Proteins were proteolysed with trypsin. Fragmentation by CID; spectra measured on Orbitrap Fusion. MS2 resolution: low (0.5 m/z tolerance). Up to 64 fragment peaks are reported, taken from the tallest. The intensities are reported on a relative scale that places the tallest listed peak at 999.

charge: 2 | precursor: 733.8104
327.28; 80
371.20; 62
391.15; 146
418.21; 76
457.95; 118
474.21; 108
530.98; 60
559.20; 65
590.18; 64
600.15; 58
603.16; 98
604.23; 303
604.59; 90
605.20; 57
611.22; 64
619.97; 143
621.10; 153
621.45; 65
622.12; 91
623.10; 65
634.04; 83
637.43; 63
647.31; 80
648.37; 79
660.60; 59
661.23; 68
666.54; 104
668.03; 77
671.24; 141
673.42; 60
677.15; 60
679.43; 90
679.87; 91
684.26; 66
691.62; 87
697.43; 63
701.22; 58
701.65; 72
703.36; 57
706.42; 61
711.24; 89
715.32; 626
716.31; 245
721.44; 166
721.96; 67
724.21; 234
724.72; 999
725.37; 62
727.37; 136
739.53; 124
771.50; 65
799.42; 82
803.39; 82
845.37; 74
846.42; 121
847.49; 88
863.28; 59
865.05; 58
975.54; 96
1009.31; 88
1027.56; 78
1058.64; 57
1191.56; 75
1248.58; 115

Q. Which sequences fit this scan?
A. M(ox)AGDTEIEWNER [confident]

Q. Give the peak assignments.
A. b4 391.15 | y3 418.21 | b5-H2O 474.21 | b6-H2O 603.16 | y4 604.23 | b6 621.10 | a7 706.42 | y5-H2O 715.32 | prec-H2O 2+ 724.72 | b8-H2O 845.37 | y6 846.42 | b8 863.28 | y7 975.54 | y8-H2O 1058.64 | y9 1191.56 | y10 1248.58

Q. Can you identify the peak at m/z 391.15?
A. The identity of the m/z 391.15 peak is b4: the first 4 residues (MAGD), charge 1+.

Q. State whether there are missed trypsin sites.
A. It has none.

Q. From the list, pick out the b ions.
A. b4, b6 and b8.

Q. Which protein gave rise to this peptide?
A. E1 ubiquitin-activating enzyme (AB1Y20_016609, A0AB34IAK8), residues 384 to 395.